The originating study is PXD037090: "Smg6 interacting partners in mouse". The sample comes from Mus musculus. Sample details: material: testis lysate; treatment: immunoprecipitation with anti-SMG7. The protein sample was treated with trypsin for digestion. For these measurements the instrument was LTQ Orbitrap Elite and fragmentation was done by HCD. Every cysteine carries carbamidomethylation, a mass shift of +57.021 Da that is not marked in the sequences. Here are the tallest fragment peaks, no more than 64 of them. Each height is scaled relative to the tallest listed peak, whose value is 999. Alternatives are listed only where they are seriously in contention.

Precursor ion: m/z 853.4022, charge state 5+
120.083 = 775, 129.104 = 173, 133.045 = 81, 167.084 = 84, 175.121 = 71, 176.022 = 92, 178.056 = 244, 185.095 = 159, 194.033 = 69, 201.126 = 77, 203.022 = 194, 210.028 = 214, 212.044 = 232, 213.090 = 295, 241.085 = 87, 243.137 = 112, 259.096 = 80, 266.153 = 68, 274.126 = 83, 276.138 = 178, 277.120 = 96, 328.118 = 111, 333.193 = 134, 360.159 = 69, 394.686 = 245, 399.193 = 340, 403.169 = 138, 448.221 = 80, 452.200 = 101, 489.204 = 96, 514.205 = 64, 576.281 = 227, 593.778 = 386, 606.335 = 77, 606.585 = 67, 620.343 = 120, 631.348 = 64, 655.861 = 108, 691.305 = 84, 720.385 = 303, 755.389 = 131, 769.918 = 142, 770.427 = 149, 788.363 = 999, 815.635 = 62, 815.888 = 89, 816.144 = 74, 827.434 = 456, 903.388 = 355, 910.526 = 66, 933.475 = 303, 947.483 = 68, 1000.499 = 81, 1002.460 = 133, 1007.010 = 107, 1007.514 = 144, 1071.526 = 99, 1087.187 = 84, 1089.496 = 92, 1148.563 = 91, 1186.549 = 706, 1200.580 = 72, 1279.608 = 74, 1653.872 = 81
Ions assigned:
175.121,y1
333.193,y3
448.221,y4
576.281,y5
691.305,y6
788.363,y7
394.686,y7^2+
903.388,y8
452.200,y8^2+
1002.460,y9
1089.496,y10
1186.549,y11
593.778,y11^2+
620.343,b11^2+
655.861,b12^2+
720.385,b13^2+
769.918,b14^2+
1653.872,b15
827.434,b15^2+
933.475,b17^2+
1007.010,b18^2+
1071.526,b19^2+
1200.580,b21^2+
167.084,internal PS-H2O
185.095,internal PS
213.090,internal DP
241.085,internal EE-H2O
243.137,internal LE
259.096,internal EE
274.126,internal CL
276.138,internal FQ
277.120,internal FE
328.118,internal DPD
360.159,internal PDF
399.193,internal PSVD
403.169,internal ECL
489.204,internal PDFE
120.083,Imm-F
133.045,Imm-C(cam)
770.427,b14^2+ isotope
1007.514,b18^2+ isotope
Top candidate: FKHLATGHYLAAEVDPDFEEECLEFQPSVDPDQDASR
Conf.: 90%
Modifications: only the fixed ones; Precursor error: +13.4 ppm; Share of listed intensity explained: 78%; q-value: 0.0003; Source protein: Inositol 1,4,5-trisphosphate-gated calcium channel ITPR1 (Itpr1, P11881); Residues: 305-341; Taxon: Mus musculus; Measured neutral mass: 4261.975 Da; Residues whose order the peaks leave open: F1-A11, P16-D17, C22-Q26, A35-S36